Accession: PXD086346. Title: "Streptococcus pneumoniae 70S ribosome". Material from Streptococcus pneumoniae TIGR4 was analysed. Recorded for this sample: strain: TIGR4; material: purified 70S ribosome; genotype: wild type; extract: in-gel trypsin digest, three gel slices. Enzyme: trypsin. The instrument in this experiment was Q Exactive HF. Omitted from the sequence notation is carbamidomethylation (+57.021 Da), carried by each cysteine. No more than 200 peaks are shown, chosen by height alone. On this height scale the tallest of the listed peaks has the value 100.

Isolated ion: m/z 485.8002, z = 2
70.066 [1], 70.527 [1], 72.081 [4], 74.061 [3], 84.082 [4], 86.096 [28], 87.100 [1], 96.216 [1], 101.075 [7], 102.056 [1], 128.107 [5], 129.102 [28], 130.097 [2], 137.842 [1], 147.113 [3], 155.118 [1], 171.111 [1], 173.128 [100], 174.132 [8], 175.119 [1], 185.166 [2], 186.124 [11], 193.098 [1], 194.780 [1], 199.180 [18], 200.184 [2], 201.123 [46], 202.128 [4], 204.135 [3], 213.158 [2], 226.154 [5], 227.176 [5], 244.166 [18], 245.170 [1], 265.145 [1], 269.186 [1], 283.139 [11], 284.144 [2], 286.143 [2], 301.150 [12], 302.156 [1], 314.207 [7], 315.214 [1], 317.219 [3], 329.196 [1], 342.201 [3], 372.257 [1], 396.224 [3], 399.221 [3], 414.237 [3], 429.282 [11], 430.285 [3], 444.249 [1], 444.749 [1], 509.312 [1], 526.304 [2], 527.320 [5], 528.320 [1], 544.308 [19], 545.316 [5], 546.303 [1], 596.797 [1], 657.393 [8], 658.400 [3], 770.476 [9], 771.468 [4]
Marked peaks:
m/z 147.113: y1
m/z 244.166: y2
m/z 372.257: y3
m/z 429.282: y4
m/z 544.308: y5
m/z 657.393: y6
m/z 329.196: y6++
m/z 770.476: y7
m/z 201.123: b2
m/z 314.207: b3
m/z 129.102: y1-H2O
m/z 226.154: y2-H2O
m/z 526.304: y5-H2O
m/z 74.061: a1
m/z 173.128: a2
m/z 185.166: int(VL-CO)
m/z 186.124: int(GK)
m/z 199.180: int(LI-CO)
m/z 213.158: int(VL)
m/z 227.176: int(LI)
m/z 301.150: int(DGK)
m/z 342.201: int(LID)
m/z 399.221: int(LIDG)
m/z 414.237: int(IDGK)
m/z 70.066: imm(P)
m/z 72.081: imm(V)
m/z 84.082: imm(K-NH3)
m/z 86.096: imm(L/I)
m/z 87.100: imm(L/I) 13C
m/z 174.132: a2 13C
m/z 200.184: int(LI-CO) 13C
m/z 202.128: b2 13C
m/z 245.170: y2 13C
m/z 302.156: int(DGK) 13C
m/z 430.285: y4 13C
m/z 545.316: y5 13C
m/z 658.400: y6 13C
Proposed sequence: TVLIDGKPK
Match probability: 99%
Chemical formula: C44H79N11O13
Error: -0.0 ppm
Explained intensity: 86%
Bonds covered: 7 of 8
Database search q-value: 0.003
Protein match: Large ribosomal subunit protein bL28 (rpmB, P66155)
Position in protein: 37-45
Observed mass: 969.586 Da
Peptide ends: one end was not made by the enzyme